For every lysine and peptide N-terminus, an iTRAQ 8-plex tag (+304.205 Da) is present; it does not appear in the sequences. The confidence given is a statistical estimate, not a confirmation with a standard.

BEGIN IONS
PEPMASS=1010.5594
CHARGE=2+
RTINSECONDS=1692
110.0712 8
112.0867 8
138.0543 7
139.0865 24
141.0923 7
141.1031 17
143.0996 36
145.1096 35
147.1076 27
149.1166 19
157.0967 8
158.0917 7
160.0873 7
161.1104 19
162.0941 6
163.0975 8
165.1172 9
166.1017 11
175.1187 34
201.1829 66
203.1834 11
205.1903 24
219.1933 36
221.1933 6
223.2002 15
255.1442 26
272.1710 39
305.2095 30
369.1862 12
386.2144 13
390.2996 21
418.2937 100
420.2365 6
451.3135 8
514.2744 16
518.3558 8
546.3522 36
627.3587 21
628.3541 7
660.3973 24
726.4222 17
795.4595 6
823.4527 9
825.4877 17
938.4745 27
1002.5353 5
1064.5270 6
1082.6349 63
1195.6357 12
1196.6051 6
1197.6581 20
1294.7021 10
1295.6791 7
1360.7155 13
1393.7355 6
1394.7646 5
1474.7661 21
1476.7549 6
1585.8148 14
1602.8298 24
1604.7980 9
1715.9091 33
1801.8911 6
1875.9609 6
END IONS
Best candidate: LQNYDGSIVVIQNPR
Match confidence: 99%
Modified residues: only the fixed ones
Calculated monoisotopic mass: 2019.1056 Da
Error: -0.7 ppm
Bonds covered: 12 of 14
Residues the ladder does not order: G6-I8
Peak assignments:
112.09  imm(R-NH3)
158.09  y1-NH3
175.12  y1
255.14  y2-NH3
272.17  y2
305.21  cleaved tag
369.19  y3-NH3
386.21  y3
390.30  a1
418.29  b1
514.27  y4
518.36  a2
546.35  b2
627.36  y5
660.40  b3
726.42  y6
823.45  b4
825.49  y7
938.47  b5
1064.53  b7-H2O
1082.63  y10
1195.64  b8
1197.66  y11
1294.70  b9
1360.72  y12
1393.74  b10
1474.77  y13
1585.81  y14-NH3
1602.83  y14

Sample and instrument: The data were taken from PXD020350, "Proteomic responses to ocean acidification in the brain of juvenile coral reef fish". The specimen is from Acanthochromis polyacanthus. Sample details: material: whole brain; time: juvenile, 5 weeks old; extract: protein, tryptic peptides, SCX fractionated; mixed channels: control and elevated CO2 (short-term, long-term, inter-generational) for sensitive and tolerant parental phenotypes. The sample was digested using trypsin. Instrument | Q Exactive HF.